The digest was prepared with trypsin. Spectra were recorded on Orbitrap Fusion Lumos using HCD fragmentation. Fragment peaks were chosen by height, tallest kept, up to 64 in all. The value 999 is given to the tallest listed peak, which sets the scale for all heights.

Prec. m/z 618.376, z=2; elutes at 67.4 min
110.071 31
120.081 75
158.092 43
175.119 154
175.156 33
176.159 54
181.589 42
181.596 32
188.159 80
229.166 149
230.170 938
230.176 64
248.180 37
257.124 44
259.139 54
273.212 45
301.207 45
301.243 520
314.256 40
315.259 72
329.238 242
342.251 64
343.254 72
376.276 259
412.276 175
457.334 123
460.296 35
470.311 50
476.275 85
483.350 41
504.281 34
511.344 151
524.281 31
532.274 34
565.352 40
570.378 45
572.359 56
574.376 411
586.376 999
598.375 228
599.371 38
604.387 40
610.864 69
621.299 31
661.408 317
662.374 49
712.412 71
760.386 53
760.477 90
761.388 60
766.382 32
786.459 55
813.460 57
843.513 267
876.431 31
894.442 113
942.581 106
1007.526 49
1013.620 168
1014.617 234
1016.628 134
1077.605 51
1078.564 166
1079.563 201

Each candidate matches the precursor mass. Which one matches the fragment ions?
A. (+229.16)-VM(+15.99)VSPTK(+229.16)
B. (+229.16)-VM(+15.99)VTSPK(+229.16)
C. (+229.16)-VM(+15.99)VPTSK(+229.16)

A. Looking at matched b and y ions, we get 7 for A, 5 for B and 5 for C.

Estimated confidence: confident
Annotation: 376.276 (y(1)); 574.376 (y(3)); 661.408 (y(4)); 760.477 (y(5)); 329.238 (b(1)); 476.275 (b(2)); 662.374 (b(4)); 460.296 (y(2)-NH3); 843.513 (y(6)-CH4SO); 412.276 (b(2)-CH4SO); 511.344 (b(3)-CH4SO); 598.375 (b(4)-CH4SO); 301.243 (a(1)); 586.376 (p-CH4SO++); 230.170 (tag ion)
Another precursor seems to contribute: (+229.16)-IQQNTFTR (2+, m/z 618.85): 175.119 (y(1)); 524.281 (y(4)); 599.371 (b(3)); 766.382 (y(6)); 894.442 (y(7))